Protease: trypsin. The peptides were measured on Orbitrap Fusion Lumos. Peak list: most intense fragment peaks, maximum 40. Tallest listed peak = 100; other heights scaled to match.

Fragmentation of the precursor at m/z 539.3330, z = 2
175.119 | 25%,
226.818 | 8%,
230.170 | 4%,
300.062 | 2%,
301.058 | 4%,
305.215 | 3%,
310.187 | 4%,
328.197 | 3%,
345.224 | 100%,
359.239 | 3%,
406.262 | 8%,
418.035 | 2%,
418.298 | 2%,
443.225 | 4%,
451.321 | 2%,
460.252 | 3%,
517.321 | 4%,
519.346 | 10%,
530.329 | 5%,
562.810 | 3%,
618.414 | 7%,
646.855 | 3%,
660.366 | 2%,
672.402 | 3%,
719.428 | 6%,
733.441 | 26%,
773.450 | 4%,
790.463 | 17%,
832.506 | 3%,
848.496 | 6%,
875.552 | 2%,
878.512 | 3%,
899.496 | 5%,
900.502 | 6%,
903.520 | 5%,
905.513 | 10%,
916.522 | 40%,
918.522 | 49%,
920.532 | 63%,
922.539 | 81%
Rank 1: [TMTpro]-TLVDGIR (0.99)
Mods: a TMTpro tag on the N-terminus
Elemental formula: C41[13C]7H85N11[15N]2O14
Theoretical neutral mass: 1076.6514 Da
Error: -0.0 ppm
Explained intensity: 40%
Backbone bonds with an ion: 6 of 6
Neutral mass: 1076.651 Da
Ions assigned:
175.119 → y1
305.215 → cleaved tag
328.197 → y3-NH3
345.224 → y3
406.262 → b1
443.225 → y4-NH3
460.252 → y4
519.346 → b2
530.329 → parent-H2O++
618.414 → b3
672.402 → y6
733.441 → b4
790.463 → b5
Further peaks fit a co-eluting peptide: [TMTpro]-LATELAR (2+), giving y3 359.239, y6 660.366, b4 719.428, b5 832.506